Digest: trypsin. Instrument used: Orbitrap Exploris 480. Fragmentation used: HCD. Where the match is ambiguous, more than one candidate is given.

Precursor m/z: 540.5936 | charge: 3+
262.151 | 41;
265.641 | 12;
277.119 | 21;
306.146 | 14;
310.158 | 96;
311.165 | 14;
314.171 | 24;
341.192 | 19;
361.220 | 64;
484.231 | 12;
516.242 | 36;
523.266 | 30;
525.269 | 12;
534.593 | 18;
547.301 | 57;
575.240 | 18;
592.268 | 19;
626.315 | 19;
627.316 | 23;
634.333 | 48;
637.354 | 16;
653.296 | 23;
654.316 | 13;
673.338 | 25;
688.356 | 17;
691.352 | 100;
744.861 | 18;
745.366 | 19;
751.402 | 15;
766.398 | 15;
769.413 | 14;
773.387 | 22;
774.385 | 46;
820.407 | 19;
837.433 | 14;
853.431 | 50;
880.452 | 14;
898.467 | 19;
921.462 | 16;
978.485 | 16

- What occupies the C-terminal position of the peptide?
  The residue is arginine (R).

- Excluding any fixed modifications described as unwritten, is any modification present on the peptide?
  Yes, as follows: biotinylation on K6.

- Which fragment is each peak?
    262.15 y2
  361.22 y3
  547.30 y4
  634.33 y5
  691.35 y6
  523.27 y7(2+)
  744.86 y11(2+)
  265.64 y4-17(2+)
  673.34 y6-18
  534.59 p-18(3+)
  745.37 y11(2+)+i

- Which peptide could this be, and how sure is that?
  MKDAEK[Biotin]GSWVSR [strong]